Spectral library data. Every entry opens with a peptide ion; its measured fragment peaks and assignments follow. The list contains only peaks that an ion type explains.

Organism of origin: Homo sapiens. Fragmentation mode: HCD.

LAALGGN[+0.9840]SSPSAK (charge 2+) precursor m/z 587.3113
84.081 [809] Imm-K-17,
86.097 [6098] Imm-L/I,
129.102 [1284] y1-18,
130.087 [350] y1-17,
147.113 [1035] y1,
157.134 [4480] a2,
171.113 [345] LG internal,
185.129 [7826] b2,
242.151 [427] ALG internal,
256.165 [6679] b3,
313.187 [446] AALG internal,
402.237 [1443] y4,
459.728 [430] y10(2+),
489.266 [951] y5,
576.296 [1808] y6,
691.331 [1322] y7,
748.344 [2595] y8,
805.368 [9999] y9,
918.460 [2398] y10,
989.500 [1334] y11,
1060.532 [386] y12
How sure: 99%

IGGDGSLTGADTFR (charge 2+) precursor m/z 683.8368
120.081 [552] Imm-F,
143.119 [793] a2,
175.120 [1880] y1,
228.135 [923] b3,
230.078 [683] GGD internal,
287.100 [892] GGDG internal,
343.163 [1080] b4,
423.237 [3442] y3,
469.206 [1126] b6-18,
538.265 [944] y4,
609.303 [908] y5,
666.324 [6337] y6,
749.363 [531] y7-18,
767.373 [9999] y7,
880.457 [4233] y8,
967.488 [2264] y9,
1024.511 [4040] y10,
1139.538 [837] y11,
1196.558 [1315] y12,
1235.572 [741] y13-18,
1253.582 [4121] y13
How sure: 99%

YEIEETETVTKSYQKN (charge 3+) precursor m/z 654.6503
136.076 [9809] Imm-Y,
173.129 [779] TV-28 internal,
201.123 [1104] TV internal,
213.087 [751] ET-18 internal,
215.139 [2837] EI-28 internal,
231.098 [1293] ET internal,
243.134 [2727] EI internal,
259.092 [1014] EE internal,
265.118 [9872] a2,
293.113 [9335] b2,
372.176 [1559] EIE internal,
434.729 [1592] y7(2+),
714.353 [868] y12(2+),
767.405 [3547] y6,
769.868 [1186] y13-18(2+),
778.872 [1337] y13(2+),
826.410 [826] y14-18(2+),
826.912 [1194] y14-18(2+) M+1,
835.417 [1670] y14(2+),
868.451 [9999] y7,
967.522 [3518] y8,
1068.566 [3689] y9,
1197.609 [2247] y10,
1298.660 [2619] y11,
1427.698 [1158] y12
How sure: 99%

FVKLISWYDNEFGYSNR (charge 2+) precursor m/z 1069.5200
120.081 [2129] Imm-F,
136.076 [3598] Imm-Y,
158.092 [792] y1-17,
159.092 [5815] Imm-W,
175.119 [2573] y1,
199.181 [9999] LI-28 internal,
201.124 [1091] IS internal,
227.176 [3679] LI internal,
246.124 [4287] SW-28 internal,
274.119 [3776] SW internal,
289.161 [680] y2,
296.198 [988] LIS-18 internal,
314.207 [1262] LIS internal,
376.194 [2315] y3,
437.181 [406] SWY internal,
539.256 [718] y4,
596.279 [3440] y5,
743.347 [3208] y6,
872.388 [976] y7,
969.415 [398] y8-17,
986.432 [2871] y8,
1101.465 [2622] y9,
1264.529 [2898] y10,
1450.598 [672] y11,
1537.636 [1572] y12
How sure: 99%